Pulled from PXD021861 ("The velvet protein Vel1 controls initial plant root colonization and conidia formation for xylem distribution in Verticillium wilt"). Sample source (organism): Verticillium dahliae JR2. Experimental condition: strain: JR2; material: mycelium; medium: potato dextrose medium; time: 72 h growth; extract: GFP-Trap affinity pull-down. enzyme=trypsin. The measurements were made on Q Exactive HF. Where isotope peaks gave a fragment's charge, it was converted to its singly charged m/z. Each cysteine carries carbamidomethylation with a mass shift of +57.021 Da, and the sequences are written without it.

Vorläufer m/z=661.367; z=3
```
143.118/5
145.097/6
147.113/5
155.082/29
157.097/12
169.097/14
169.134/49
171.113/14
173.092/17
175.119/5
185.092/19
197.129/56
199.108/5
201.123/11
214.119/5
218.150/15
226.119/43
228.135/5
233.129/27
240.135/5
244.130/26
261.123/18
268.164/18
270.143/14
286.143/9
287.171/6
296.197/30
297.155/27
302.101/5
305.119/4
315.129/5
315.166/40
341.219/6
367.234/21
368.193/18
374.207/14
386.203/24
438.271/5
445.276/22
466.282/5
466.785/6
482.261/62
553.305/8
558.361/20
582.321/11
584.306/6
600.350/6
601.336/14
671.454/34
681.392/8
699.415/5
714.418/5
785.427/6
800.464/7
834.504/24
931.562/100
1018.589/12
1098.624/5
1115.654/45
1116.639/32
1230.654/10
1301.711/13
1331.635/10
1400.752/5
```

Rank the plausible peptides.
  ATAAAPVVADPSPYLLNLAK (very strong, 99%)

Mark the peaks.
- 143.118: internal VA-CO
- 145.097: a(2)
- 147.113: y(1)
- 155.082: b(2)-H2O
- 157.097: internal PS-CO
- 169.097: internal AP
- 169.134: internal PV-CO
- 171.113: internal VA
- 173.092: b(2)
- 185.092: internal PS
- 197.129: internal PV
- 201.123: y(2)-NH3
- 214.119: internal AAA
- 218.150: y(2)
- 226.119: b(3)-H2O
- 228.135: internal LN
- 233.129: internal PY-CO
- 240.135: internal AAP
- 244.130: b(3)
- 261.123: internal PY
- 268.164: internal APV
- 287.171: a(4)
- 296.197: internal PVV
- 297.155: b(4)-H2O
- 315.166: b(4)
- 341.219: internal LLN
- 367.234: internal APVV
- 368.193: b(5)-H2O
- 374.207: internal PYL
- 386.203: b(5)
- 445.276: y(4)
- 466.282: y(8)++
- 482.261: internal PVVAD
- 558.361: y(5)
- 582.321: b(7)
- 601.336: internal PYLLN
- 671.454: y(6)
- 681.392: b(8)
- 714.418: internal PYLLNL
- 834.504: y(7)
- 931.562: y(8)
- 1018.589: y(9)
- 1098.624: y(10)-NH3
- 1115.654: y(10)
- 1230.654: y(11)
- 1301.711: y(12)

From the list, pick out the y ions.
y1, y2, y4, y5, y6, y7, y8, y9, y10, y11 and y12.

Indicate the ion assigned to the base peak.
The ion at m/z 931.562 is y(8), corresponding to the last 8 residues (PYLLNLAK), charge 1+.